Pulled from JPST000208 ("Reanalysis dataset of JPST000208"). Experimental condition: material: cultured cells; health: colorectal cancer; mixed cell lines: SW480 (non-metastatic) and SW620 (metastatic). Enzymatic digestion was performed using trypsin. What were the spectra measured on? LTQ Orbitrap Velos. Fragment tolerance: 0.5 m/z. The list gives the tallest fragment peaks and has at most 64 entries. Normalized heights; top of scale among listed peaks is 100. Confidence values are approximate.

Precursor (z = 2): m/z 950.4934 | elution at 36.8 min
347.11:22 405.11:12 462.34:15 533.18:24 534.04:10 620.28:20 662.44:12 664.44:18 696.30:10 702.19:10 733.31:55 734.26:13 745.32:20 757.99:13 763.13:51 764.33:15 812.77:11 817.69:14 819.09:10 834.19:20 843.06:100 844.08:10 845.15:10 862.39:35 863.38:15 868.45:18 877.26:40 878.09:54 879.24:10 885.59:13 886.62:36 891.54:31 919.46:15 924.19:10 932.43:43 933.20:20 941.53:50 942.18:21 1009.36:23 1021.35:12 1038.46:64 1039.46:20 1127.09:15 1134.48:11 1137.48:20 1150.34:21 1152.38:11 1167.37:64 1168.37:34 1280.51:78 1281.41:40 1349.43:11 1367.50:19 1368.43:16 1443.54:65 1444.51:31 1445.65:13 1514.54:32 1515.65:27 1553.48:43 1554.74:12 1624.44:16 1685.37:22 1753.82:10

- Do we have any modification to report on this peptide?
  None.

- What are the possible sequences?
  SKGIAYIEFKTEADAEK [99%]

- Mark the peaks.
  y3 = 347.11, y4 = 462.34, y5 = 533.18, y7 = 763.13, y8 = 891.54, y9 = 1038.46, y10 = 1167.37, y11 = 1280.51, y12 = 1443.54, y13 = 1514.54, y13^2 = 757.99, y15^2 = 843.06, b6 = 620.28, b7 = 733.31, b8 = 862.39, b9 = 1009.36, b10 = 1137.48, b12 = 1367.50, b14 = 1553.48, b15^2 = 812.77, b16 = 1753.82, b16^2 = 877.26, y7-18 = 745.32, y9-17 = 1021.35, y10-17 = 1150.34, precursor-18^2 = 941.53, precursor-17^2 = 942.18, y5 isotope = 534.04, b7 isotope = 734.26, b8 isotope = 863.38, y9 isotope = 1039.46, y10 isotope = 1168.37, y11 isotope = 1281.41, b12 isotope = 1368.43, y12 isotope = 1444.51, y13 isotope = 1515.65

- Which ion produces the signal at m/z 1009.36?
  The annotation at m/z 1009.36 is b9, which stands for the first 9 residues (SKGIAYIEF), charge 1+.

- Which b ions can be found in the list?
  b6, b7, b8, b9, b10, b12, b14, b15 and b16.

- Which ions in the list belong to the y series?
  y3, y4, y5, y7, y8, y9, y10, y11, y12, y13 and y15.

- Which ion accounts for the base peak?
  At m/z 843.06: y15^2, corresponding to the last 15 residues (GIAYIEFKTEADAEK), charge 2+.